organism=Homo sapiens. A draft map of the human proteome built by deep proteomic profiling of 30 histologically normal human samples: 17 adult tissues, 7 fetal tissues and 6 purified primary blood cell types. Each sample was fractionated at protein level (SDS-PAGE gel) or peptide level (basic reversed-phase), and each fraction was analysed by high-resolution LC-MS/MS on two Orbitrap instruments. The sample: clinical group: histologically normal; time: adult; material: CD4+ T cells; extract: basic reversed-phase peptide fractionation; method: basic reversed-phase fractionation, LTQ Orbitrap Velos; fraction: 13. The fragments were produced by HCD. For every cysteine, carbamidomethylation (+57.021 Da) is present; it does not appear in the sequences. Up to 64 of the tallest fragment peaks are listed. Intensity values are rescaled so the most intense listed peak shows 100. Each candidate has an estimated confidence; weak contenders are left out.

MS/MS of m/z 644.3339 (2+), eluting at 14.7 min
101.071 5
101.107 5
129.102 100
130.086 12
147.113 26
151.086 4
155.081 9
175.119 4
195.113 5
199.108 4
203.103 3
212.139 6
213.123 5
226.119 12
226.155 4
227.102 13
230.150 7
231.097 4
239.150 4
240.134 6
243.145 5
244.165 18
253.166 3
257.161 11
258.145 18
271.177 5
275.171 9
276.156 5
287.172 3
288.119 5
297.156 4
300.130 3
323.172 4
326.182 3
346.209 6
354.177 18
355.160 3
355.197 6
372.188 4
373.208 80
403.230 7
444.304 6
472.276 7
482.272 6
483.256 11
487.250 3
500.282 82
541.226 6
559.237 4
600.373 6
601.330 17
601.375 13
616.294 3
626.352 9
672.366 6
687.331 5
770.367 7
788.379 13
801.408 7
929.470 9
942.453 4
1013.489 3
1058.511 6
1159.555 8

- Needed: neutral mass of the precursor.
  1286.653 Da, obtained as 2 × (m/z − 1.00728).

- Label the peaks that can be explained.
  101.071 immonium Q, 101.107 a1, 129.102 y1-18, 130.086 y1-17, 147.113 y1, 155.081 int. PG, 199.108 int. TP, 203.103 int. TE-28, 212.139 b2-18, 213.123 b2-17, 226.119 int. PGA, 230.150 b2, 231.097 int. TE, 257.161 y2-18, 258.145 y2-17, 275.171 y2, 288.119 int. TEG, 346.209 y3, 354.177 int. PGAQ, 403.230 y4, 483.256 y5-17, 487.250 b5, 500.282 y5, 601.330 y6, 616.294 b6, 672.366 y7, 687.331 b7, 770.367 b8-18, 788.379 b8, 801.408 y8, 929.470 y10, 942.453 b10, 1013.489 b11, 1058.511 y11, 1159.555 y12

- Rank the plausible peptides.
  KTEGAEATPGAQK
Estimated probability: 0.99

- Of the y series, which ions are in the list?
  y1, y2, y3, y4, y5, y6, y7, y8, y10, y11 and y12.

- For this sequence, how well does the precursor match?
  From the calculated m/z, 644.3306, an error of +5.1 ppm follows.

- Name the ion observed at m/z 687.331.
  m/z 687.331 is identified as b7, representing the first 7 residues (KTEGAEA), charge 1+.